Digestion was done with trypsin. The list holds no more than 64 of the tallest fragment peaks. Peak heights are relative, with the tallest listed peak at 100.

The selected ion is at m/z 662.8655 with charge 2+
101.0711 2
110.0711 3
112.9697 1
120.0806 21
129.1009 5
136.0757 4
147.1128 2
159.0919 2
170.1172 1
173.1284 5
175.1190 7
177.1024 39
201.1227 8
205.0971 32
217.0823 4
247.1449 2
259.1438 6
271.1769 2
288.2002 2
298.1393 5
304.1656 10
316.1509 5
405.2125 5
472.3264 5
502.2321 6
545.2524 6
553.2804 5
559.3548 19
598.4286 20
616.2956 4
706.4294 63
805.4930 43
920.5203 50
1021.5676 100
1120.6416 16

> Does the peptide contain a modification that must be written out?
No, none.

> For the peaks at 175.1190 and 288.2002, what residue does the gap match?
Taking the difference yields 113.0812, in agreement with leucine or isoleucine (L/I), residue mass 113.0841.

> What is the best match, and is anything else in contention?
- GFVTDVFSAIIR (prob. 0.99)

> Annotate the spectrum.
175.1190 [y1], 288.2002 [y2], 472.3264 [y4], 559.3548 [y5], 706.4294 [y6], 805.4930 [y7], 920.5203 [y8], 1021.5676 [y9], 1120.6416 [y10], 205.0971 [b2], 304.1656 [b3], 405.2125 [b4], 271.1769 [y2-NH3], 502.2321 [b5-H2O], 177.1024 [a2], 173.1284 [internal VT-CO], 201.1227 [internal VT], 217.0823 [internal TD], 247.1449 [internal FV], 298.1393 [internal VTD-H2O], 316.1509 [internal VTD], 120.0806 [imm. F]

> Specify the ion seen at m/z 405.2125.
The peak at m/z 405.2125 is the ion b4, which here means the first 4 residues (GFVT), charge 1+.